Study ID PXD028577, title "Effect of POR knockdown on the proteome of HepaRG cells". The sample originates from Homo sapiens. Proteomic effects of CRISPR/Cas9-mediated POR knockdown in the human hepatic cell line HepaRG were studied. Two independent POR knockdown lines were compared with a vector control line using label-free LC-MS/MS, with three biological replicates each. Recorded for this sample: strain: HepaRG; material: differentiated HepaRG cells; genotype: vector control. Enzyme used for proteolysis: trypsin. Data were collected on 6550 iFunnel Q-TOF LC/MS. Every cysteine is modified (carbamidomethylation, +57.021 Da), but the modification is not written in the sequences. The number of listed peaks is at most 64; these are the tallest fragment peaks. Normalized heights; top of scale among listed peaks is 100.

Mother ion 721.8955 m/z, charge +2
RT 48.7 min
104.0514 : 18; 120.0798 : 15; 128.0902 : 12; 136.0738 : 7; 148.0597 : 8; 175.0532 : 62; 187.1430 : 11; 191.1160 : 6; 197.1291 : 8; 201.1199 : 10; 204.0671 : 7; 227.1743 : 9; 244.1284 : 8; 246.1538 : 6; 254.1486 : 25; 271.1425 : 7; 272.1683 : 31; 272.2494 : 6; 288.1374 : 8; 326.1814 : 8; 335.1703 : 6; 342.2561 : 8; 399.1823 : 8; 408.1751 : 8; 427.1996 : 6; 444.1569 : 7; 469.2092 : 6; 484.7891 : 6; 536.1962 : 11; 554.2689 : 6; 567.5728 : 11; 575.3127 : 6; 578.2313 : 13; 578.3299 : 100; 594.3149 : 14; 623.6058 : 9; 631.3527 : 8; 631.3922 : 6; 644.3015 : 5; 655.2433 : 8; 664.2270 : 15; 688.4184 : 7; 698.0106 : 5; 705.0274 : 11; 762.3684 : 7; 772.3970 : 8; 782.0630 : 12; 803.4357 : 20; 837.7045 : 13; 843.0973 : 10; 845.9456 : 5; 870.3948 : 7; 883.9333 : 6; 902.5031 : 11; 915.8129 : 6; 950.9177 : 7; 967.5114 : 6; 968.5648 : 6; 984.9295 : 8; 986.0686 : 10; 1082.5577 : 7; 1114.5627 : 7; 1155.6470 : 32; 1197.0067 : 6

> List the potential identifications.
(+43.01)-MIPGVVDGVFLPR
Chance of being right: 90%

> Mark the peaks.
578.3299: y11++; 175.0532: b1; 1155.6470: y11; 272.1683: y2; 254.1486: int PGV; 803.4357: y7; 104.0514: imm M; 120.0798: imm F; 902.5031: y8; 288.1374: b2; 688.4184: y6; 631.3922: y5

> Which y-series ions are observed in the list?
y2, y5, y6, y7, y8 and y11.

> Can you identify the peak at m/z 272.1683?
The identity of the m/z 272.1683 peak is y2: the last 2 residues (PR), charge 1+.

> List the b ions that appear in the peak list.
b1 and b2.

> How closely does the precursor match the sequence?
From the calculated m/z, 721.8949, an error of +0.9 ppm follows.